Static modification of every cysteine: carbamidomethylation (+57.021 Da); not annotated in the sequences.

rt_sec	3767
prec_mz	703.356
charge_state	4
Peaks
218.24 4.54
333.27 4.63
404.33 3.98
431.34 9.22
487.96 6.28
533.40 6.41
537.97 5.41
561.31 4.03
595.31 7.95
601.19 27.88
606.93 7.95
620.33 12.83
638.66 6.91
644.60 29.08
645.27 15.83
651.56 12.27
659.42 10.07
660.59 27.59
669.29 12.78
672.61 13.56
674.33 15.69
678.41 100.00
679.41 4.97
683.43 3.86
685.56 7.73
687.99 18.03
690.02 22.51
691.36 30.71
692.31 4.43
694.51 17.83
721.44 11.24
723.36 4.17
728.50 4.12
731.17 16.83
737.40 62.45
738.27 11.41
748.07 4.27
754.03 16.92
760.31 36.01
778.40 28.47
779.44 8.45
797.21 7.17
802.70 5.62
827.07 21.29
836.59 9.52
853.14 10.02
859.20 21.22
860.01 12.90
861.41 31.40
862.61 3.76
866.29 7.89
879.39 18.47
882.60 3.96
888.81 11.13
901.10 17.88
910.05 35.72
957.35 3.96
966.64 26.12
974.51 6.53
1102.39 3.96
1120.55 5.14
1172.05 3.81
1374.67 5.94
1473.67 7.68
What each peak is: 218.24 is y2 | 333.27 is y3 | 404.33 is y4 | 533.40 is y5 | 537.97 is b9(2+) | 595.31 is b10(2+) | 620.33 is y6 | 659.42 is b12(2+) | 660.59 is y13-H2O(2+) | 669.29 is y13(2+) | 687.99 is b13(2+) | 721.44 is y7 | 728.50 is b14-H2O(2+) | 737.40 is b14(2+) | 778.40 is y8 | 779.44 is y8 13C | 836.59 is b16(2+) | 861.41 is y9-H2O | 862.61 is y9-H2O 13C | 879.39 is y9 | 901.10 is b17-H2O(2+) | 910.05 is b17(2+) | 966.64 is b18(2+) | 974.51 is y10-H2O | 1374.67 is b13 | 1473.67 is b14
Putative peptide: VPFLGLHYFDGAGVPTFLTGTSEADAK
ID confidence: 0.99
Next best: none
Formula: C131H192N30O39
Monoisotopic mass: 2809.3963 Da
Cleavages seen: 15 of 26
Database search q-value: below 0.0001
Neutral mass: 2809.395 Da
Residues whose order the peaks leave open: V1-F9, G11-A12, P15-T16, A26-K27

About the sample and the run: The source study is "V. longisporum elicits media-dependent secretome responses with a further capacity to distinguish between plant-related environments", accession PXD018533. The sample material stems from Verticillium longisporum. Conditions of this sample: strain: Vl43; material: culture supernatant (exoproteome); medium: simulated xylem medium; time: 4 days in test medium after 4 days pre-culture. Peptides were produced with trypsin as the protease. Setup: LTQ Orbitrap Velos, CID. Fragment m/z values are accurate only to about 0.5.